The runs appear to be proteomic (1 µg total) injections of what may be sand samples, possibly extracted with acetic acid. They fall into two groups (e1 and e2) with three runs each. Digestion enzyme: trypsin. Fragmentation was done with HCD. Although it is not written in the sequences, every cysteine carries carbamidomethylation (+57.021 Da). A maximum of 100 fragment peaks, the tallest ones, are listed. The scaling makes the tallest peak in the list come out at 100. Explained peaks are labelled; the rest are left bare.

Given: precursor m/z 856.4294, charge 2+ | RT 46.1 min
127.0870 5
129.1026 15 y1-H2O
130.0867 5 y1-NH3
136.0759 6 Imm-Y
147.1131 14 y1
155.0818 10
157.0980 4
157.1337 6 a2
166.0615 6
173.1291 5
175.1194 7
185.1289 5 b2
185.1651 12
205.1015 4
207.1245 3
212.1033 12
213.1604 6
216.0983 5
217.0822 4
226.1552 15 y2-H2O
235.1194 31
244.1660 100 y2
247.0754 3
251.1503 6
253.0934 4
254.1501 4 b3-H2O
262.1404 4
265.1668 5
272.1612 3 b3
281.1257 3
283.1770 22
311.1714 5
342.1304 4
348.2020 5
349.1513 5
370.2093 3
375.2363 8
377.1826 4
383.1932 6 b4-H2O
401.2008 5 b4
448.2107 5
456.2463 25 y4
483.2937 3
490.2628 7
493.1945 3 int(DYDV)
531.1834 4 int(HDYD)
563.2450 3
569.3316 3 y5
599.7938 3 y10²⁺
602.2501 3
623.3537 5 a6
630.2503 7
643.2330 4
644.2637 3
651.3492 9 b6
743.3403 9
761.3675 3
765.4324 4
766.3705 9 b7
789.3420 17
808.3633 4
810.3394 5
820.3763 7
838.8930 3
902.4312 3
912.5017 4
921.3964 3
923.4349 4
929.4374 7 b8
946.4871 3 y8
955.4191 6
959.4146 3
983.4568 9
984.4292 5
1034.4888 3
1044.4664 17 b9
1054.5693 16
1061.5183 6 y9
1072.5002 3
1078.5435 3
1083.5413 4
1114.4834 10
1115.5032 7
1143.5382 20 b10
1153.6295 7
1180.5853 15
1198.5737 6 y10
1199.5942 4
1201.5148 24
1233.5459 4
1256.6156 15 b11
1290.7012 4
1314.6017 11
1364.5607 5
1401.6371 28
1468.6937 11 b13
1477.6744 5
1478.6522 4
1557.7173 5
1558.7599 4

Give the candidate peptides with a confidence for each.
ALSELHDYDVIPDPK
ID confidence: confident, 99%
Probable second peptide in the scan: GPGVSLSMYNTDDSIR (2+), giving b2 155.0818; y1 175.1194; b3 212.1033; b4 311.1714; y3 375.2363; y4 490.2628; y7 820.3763; y9 1114.4834; y10 1201.5148; y11 1314.6017; y12 1401.6371; y14 1557.7173